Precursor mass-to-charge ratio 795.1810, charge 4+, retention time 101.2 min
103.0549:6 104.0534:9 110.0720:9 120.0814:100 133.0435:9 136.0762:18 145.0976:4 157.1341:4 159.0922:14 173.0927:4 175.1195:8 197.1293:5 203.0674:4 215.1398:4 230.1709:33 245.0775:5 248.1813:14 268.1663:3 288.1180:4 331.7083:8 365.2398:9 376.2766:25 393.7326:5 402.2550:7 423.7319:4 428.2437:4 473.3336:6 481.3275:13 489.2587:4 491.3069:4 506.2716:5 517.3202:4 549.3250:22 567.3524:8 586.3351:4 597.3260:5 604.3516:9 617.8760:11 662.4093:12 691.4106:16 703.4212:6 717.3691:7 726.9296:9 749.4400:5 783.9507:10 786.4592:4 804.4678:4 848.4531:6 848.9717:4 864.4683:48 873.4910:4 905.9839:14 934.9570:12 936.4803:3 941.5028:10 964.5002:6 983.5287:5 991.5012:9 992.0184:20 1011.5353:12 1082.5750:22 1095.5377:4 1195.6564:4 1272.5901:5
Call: [TMT6plex]-TAFISDFAITADENAFTGDIK[TMT6plex]DK[TMT6plex] (99%)
PTMs: a TMT 6/10/11-plex tag on the N-terminus, a TMT 6/10/11-plex tag on K21 and a TMT 6/10/11-plex tag on K23
Chemical formula: C135[13C]12H228N29[15N]3O45
Monoisotopic mass: 3176.6850 Da
Mass error: +3.1 ppm
Intensity explained: 61%
Bonds covered: 18 of 22
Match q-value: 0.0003
Protein: Inter-alpha-trypsin inhibitor heavy chain H1 (ITIH1, Q0VCM5)
Residues: 89-111
Protein's organism: Bos taurus
Stretches of unproven order: T1-A2, D12-E13, G18-D19, I20-K21
Ions assigned:
imm. F: 120.0814
internal TA-28: 145.0976
internal TA: 173.0927
internal IT-18: 197.1293
internal SD: 203.0674
internal IT: 215.1398
intact tag: 230.1709
internal DE: 245.0775
internal TAD: 288.1180
y1: 376.2766
b2: 402.2550
y4^2: 481.3275
y2: 491.3069
b3: 549.3250
y6^2: 567.3524
y7^2: 617.8760
b4: 662.4093
y8^2: 691.4106
y9^2: 726.9296
b5: 749.4400
y10^2: 783.9507
b6: 864.4683
y12^2: 905.9839
y13^2: 941.5028
b7: 1011.5353
b8: 1082.5750
b9: 1195.6564

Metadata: Sample origin: Bos taurus. Sample details: material: serum. Peptides were produced with trypsin as the protease. Acquired on Q Exactive.